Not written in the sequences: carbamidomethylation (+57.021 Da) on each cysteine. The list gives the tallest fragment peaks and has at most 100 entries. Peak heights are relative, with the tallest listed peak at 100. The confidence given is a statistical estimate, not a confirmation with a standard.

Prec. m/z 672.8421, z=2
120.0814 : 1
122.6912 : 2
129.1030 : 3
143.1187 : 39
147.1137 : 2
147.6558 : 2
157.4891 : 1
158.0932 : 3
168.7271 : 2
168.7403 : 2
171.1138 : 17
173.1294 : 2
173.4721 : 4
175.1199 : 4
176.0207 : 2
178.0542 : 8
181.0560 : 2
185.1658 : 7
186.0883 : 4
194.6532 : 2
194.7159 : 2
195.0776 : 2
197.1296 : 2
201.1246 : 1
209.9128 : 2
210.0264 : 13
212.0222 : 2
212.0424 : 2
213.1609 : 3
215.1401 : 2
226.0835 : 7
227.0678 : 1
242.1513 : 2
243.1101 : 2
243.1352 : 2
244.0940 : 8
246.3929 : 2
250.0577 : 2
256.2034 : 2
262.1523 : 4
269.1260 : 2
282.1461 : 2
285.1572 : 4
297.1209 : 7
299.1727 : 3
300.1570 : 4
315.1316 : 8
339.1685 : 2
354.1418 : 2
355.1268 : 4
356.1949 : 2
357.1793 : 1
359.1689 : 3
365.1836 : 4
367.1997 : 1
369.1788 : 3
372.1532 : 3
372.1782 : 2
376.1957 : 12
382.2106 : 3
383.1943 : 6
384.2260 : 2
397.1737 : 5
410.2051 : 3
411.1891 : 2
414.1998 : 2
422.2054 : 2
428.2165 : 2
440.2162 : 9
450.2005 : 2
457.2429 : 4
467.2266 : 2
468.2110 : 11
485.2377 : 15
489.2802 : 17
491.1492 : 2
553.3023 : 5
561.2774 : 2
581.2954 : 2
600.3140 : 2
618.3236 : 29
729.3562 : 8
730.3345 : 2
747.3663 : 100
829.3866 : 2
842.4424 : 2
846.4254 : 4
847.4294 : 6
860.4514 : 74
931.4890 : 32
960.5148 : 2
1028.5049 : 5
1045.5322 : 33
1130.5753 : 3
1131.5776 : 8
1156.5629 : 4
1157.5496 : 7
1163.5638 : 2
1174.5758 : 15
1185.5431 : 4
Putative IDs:
1. GIENAIEEINSR (99%)
Modifications: none | Calculated mass: 1343.6681 Da | Share of listed intensity explained: 76% | Bonds covered: 10 of 11 | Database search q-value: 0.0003 | Source protein: Ribonuclease G (rne, Q1PY04) | Protein's organism: Kuenenia stuttgartiensis
Peaks accounted for: 175.12: y1 +R; 262.15: y2 +S; 376.20: y3 +N; 489.28: y4 +I; 618.32: y5 +E; 747.37: y6 +E; 860.45: y7 +I; 931.49: y8 +A; 1045.53: y9 +N; 1174.58: y10 +E; 171.11: b2 +GI; 300.16: b3 +E; 414.20: b4 +N; 485.24: b5 +A; 158.09: y1-NH3; 359.17: y3-NH3; 600.31: y5-H2O; 729.36: y6-H2O; 730.33: y6-NH3; 365.18: y6-H2O^2; 842.44: y7-H2O; 457.24: y8-H2O^2; 1028.50: y9-NH3; 1156.56: y10-H2O; 1157.55: y10-NH3; 282.15: b3-H2O; 397.17: b4-NH3; 467.23: b5-H2O; 468.21: b5-NH3; 581.30: b6-NH3; 143.12: a2; 186.09: int(NA); 215.14: int(IE-CO); 226.08: int(EN-H2O); 243.14: int(IE); 244.09: int(EN); 297.12: int(ENA-H2O); 299.17: int(NAI); 315.13: int(ENA); 339.17: int(IEN-H2O); 357.18: int(IEN); 372.18: int(IEE); 428.22: int(IENA)

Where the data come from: Species of origin: Candidatus Kuenenia stuttgartensis. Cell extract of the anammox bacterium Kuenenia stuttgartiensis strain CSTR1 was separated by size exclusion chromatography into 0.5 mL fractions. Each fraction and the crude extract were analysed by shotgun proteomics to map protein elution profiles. Proteolysis was carried out with trypsin. Note that the data were acquired on Orbitrap Fusion with HCD fragmentation.